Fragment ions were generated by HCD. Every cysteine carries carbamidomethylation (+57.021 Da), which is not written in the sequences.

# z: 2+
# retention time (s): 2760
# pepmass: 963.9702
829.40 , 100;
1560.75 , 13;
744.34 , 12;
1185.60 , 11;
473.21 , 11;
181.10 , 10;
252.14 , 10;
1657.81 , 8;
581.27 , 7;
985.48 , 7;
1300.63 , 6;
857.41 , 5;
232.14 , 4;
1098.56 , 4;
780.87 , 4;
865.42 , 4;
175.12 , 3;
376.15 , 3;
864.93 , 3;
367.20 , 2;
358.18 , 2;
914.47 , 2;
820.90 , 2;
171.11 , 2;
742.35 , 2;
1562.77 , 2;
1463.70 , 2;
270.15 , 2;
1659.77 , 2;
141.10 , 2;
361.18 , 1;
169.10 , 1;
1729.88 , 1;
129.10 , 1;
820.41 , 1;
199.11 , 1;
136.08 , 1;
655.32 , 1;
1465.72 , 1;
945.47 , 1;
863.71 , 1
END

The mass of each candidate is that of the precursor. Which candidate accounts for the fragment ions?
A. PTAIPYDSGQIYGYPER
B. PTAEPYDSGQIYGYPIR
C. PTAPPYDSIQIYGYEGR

It is C, PTAPPYDSIQIYGYEGR. Matching the b and y ions to the spectrum gives 6 for A, 6 for B and 20 for C.

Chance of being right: 0.99
Matched peaks: imm Y 136.08, internal-AP-CO 141.10, internal-AP 169.10, a2 171.11, y1 175.12, b2-H2O 181.10, b2 199.11, y2 232.14, b3-H2O 252.14, b3 270.15, internal-PPY 358.18, y3 361.18, b4 367.20, internal-PYD 376.15, internal-PPYD 473.21, y5 581.27, b7 742.35, y6 744.34, y13(2+) 780.87, y14-H2O(2+) 820.41, y14-NH3(2+) 820.90, y14(2+) 829.40, y7 857.41, y15(2+) 864.93, y8 985.48, y9 1098.56, y10 1185.60, y11 1300.63, y12 1463.70, y13 1560.75, y14 1657.81